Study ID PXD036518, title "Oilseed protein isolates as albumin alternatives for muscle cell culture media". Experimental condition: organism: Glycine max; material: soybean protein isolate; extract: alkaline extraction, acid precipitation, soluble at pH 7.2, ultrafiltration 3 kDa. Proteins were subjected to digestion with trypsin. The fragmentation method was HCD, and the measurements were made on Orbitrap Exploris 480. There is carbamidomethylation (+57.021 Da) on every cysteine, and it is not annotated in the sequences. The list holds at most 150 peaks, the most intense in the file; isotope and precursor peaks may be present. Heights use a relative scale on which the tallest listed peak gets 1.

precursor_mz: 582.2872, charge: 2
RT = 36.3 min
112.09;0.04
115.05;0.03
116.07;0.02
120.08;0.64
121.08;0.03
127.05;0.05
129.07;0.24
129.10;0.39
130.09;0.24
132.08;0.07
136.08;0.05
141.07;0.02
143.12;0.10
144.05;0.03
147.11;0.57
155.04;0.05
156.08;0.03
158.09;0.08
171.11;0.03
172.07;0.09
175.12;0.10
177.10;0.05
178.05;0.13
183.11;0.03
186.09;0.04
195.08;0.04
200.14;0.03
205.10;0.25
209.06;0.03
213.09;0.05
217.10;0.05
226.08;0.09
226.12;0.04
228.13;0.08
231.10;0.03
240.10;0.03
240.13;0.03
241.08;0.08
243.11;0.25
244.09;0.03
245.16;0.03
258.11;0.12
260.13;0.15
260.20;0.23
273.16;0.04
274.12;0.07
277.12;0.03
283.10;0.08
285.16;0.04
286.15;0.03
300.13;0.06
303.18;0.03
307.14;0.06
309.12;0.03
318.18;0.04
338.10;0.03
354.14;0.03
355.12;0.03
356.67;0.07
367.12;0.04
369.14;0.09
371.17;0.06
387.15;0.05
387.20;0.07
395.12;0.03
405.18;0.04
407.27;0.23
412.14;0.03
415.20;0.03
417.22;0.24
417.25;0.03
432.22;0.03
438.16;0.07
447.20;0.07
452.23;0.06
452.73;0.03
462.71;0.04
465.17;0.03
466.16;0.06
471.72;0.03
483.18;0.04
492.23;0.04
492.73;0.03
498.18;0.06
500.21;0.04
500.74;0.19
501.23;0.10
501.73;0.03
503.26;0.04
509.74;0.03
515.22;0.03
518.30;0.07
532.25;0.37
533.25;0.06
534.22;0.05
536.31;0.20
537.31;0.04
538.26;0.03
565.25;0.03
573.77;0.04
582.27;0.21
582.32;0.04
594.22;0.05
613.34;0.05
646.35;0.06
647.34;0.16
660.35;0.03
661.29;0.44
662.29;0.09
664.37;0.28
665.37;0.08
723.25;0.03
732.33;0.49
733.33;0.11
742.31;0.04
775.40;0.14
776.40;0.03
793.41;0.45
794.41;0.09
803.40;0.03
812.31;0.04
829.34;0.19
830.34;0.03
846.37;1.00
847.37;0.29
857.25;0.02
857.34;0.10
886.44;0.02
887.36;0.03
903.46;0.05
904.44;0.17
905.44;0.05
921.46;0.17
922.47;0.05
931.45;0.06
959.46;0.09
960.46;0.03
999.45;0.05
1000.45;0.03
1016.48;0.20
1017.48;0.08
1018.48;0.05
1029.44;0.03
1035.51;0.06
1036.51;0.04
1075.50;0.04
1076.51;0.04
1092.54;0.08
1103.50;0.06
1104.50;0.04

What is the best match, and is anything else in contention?
AGNQEQEFLK (0.99)

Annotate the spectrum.
120.08 = immonium F, 147.11 = y1, 793.41 = y6, 129.10 = y1-H2O, 664.37 = y5, 243.11 = b3, 129.07 = b2, 130.09 = y1-NH3, 260.20 = y2, 407.27 = y3, 536.31 = y4, 904.44 = y7-NH3, 647.34 = y5-NH3, 775.40 = y6-H2O, 369.14 = internal EQE-H2O, 794.41 = y6 M+1, 226.08 = b3-NH3, 665.37 = y5 M+1, 1092.54 = y9, 518.30 = y4-H2O, 371.17 = b4, 452.23 = y7-H2O^2+, 646.35 = y5-H2O, 1035.51 = y8, 300.13 = internal GNQ, 999.45 = b9-H2O, 905.44 = y7-NH3 M+1, 903.46 = y7-H2O, 387.15 = internal EQE, 534.22 = internal EQEF, 405.18 = internal QEF, 483.18 = b5-NH3, 500.21 = b5, 573.77 = prec-NH3^2+, 1076.51 = y9-NH3 M+1, 1075.50 = y9-NH3, 537.31 = y4 M+1, 1036.51 = y8 M+1, 452.73 = y7-H2O^2+ M+1, 354.14 = b4-NH3, 121.08 = immonium F M+1, 776.40 = y6-H2O M+1, 1000.45 = b9-H2O M+1, 538.26 = y9-NH3^2+, 509.74 = y8-NH3^2+

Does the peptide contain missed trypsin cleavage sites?
None.

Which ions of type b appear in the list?
b2, b3, b4 and b5.

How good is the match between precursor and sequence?
Calculated m/z: 582.2882; error: -1.7 ppm.